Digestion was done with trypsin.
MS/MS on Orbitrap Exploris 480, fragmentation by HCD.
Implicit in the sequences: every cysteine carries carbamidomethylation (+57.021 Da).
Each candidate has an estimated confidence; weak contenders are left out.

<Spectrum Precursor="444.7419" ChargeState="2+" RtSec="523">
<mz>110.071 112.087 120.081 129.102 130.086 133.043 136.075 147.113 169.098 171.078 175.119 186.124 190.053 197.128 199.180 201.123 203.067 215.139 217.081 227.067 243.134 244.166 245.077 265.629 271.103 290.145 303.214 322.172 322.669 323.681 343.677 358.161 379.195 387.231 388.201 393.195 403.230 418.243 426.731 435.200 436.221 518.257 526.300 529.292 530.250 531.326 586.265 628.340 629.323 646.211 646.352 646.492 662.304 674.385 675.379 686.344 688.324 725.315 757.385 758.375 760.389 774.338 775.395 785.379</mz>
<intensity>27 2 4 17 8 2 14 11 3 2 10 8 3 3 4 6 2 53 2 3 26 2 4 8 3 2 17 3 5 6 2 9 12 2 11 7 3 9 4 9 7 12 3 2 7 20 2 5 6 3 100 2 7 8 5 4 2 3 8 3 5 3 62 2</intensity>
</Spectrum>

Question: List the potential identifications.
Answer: LEDIDRK
Confidence: 99%
Alternatives: nothing close

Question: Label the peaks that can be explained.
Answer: 112.087 is immonium R-NH3, 129.102 is y1-H2O, 130.086 is y1-NH3, 147.113 is y1, 215.139 is a2, 217.081 is internal-ED-CO, 227.067 is internal-ED-H2O, 243.134 is b2, 245.077 is internal-ED, 303.214 is y2, 323.681 is y5++, 358.161 is b3, 379.195 is y6-H2O++, 388.201 is y6++, 418.243 is y3, 531.326 is y4, 628.340 is y5-H2O, 629.323 is y5-NH3, 646.352 is y5, 757.385 is y6-H2O, 758.375 is y6-NH3, 775.395 is y6